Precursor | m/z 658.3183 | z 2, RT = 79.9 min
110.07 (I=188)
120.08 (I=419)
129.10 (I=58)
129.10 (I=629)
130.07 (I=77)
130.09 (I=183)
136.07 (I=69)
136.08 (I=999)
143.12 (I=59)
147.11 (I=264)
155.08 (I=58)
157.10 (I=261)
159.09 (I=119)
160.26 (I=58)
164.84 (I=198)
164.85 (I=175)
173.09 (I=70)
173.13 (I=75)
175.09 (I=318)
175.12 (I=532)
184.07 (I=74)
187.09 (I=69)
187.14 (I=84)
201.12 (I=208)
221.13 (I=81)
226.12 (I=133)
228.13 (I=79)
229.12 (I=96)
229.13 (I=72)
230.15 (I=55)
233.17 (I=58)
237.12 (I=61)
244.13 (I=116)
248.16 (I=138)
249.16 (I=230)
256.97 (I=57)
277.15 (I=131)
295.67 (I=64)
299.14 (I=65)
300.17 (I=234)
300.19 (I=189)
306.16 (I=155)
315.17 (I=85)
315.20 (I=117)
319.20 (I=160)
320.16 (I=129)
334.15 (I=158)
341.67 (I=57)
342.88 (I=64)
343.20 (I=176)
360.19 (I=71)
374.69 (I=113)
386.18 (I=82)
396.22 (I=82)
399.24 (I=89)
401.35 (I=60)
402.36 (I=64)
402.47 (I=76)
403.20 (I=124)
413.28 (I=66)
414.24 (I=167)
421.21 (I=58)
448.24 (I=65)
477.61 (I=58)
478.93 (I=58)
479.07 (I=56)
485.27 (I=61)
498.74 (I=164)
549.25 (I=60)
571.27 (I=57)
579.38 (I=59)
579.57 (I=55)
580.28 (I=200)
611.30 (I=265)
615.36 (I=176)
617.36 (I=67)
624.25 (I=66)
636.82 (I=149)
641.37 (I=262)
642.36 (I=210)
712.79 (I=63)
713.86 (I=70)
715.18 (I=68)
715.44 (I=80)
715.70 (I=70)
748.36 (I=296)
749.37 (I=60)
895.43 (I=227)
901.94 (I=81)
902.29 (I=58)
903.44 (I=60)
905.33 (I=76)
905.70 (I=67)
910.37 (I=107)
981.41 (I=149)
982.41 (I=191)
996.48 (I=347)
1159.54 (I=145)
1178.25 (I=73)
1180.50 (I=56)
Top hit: (carb)-LYTFHYEATK
Estimated probability: 90%
Theoretical neutral mass: 1314.6245 Da
Precursor error: -1.8 ppm
Matched intensity: 43%
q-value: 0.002
Measured neutral mass: 1314.622 Da
Interpreted peaks: {"110.07": "imm(H)", "120.08": "imm(F)", "129.10": "a1", "130.09": "y1-NH3", "136.08": "imm(Y)", "147.11": "y1", "155.08": "int(AT-H2O)", "157.10": "b1", "173.09": "int(AT)", "230.15": "y2-H2O", "248.16": "y2", "306.16": "y5 2+", "319.20": "y3", "320.16": "b2", "374.69": "y6 2+", "386.18": "int(TFH)", "403.20": "b3-H2O", "421.21": "b3", "448.24": "y4", "498.74": "y8 2+", "549.25": "int(YTFH)", "571.27": "y9-H2O 2+", "580.28": "y9 2+", "611.30": "y5", "748.36": "y6", "895.43": "y7", "996.48": "y8", "1159.54": "y9"}

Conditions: The sample was sourced from Phaffia rhodozyma. Recorded for this sample: strain: CBS 6938; genotype: wild type; material: cells; time: 12 h culture; extract: K-ε-GG ubiquitin remnant peptide enrichment. Digested with trypsin. Instrument: Q Exactive HF-X, HCD.